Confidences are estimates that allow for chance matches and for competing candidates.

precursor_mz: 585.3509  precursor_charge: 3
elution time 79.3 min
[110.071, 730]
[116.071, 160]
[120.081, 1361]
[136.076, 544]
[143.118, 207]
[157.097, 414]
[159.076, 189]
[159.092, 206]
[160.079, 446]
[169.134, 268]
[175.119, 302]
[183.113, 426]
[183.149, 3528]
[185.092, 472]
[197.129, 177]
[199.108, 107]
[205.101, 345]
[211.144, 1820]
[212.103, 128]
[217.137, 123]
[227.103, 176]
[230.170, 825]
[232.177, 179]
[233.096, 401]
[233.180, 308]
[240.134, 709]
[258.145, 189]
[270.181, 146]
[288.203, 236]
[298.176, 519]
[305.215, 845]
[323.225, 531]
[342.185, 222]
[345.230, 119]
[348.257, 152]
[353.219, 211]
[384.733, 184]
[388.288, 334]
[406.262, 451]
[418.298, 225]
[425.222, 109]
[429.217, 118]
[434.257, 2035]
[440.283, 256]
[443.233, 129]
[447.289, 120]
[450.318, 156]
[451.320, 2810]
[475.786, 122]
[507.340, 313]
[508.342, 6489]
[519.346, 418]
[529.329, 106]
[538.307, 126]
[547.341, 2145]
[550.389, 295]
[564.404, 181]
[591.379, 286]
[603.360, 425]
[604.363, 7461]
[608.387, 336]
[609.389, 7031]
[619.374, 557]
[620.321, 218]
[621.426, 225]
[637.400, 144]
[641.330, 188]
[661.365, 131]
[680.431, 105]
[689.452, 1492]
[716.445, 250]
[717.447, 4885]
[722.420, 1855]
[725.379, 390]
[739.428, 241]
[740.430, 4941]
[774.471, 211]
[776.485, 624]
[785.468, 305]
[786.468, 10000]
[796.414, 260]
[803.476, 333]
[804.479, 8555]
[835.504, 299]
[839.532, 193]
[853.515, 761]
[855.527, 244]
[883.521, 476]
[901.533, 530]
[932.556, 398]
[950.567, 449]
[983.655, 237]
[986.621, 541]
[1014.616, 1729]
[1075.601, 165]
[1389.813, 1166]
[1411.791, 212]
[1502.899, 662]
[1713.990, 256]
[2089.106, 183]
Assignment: (+304.21)-ELGISPIMTGK(+304.21), probability 99%
Chemical formula: C66[13C]14H138N14[15N]4O22S; Precursor mass error: +0.2 ppm; Explained intensity: 81%; Backbone bonds with an ion: 10 of 10; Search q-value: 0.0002; Protein match: F-actin monooxygenase (Mical3, A0A8I6A4K7); Species: Rattus norvegicus; Neutral mass: 1753.031 Da
Ion assignments: 157.097 [int SP-CO] | 159.076 [int TG] | 183.149 [int PI-CO] | 185.092 [int SP] | 205.101 [int MT-CO] | 211.144 [int PI] | 233.096 [int MT] | 240.134 [int GIS-H2O] | 258.145 [int GIS] | 298.176 [int ISP] | 305.215 [tag ion] | 342.185 [int PIM] | 406.262 [a_1] | 429.217 [int SPIM] | 434.257 [b_1] | 443.233 [int PIMT] | 451.320 [y_1] | 475.786 [y_6^2] | 508.342 [y_2] | 519.346 [a_2] | 529.329 [b_2-H2O] | 547.341 [b_2] | 591.379 [y_3-H2O] | 604.363 [b_3] | 609.389 [y_3] | 689.452 [a_4] | 717.447 [b_4] | 722.420 [y_4-H2O] | 740.430 [y_4] | 776.485 [a_5] | 786.468 [b_5-H2O] | 804.479 [b_5] | 835.504 [y_5-H2O] | 853.515 [y_5] | 883.521 [b_6-H2O] | 901.533 [b_6] | 932.556 [y_6-H2O] | 950.567 [y_6] | 986.621 [a_7] | 1014.616 [b_7]

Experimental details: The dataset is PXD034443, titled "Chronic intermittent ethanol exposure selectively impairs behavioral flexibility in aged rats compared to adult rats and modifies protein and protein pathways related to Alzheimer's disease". The sample analysed here came from Rattus norvegicus. Recorded for this sample: material: hippocampus; time: young adult (8 weeks old at start); tmt mix: ethanol gavage and water gavage rats; fraction: 11. Cleavage enzyme: trypsin. Run on Q Exactive HF.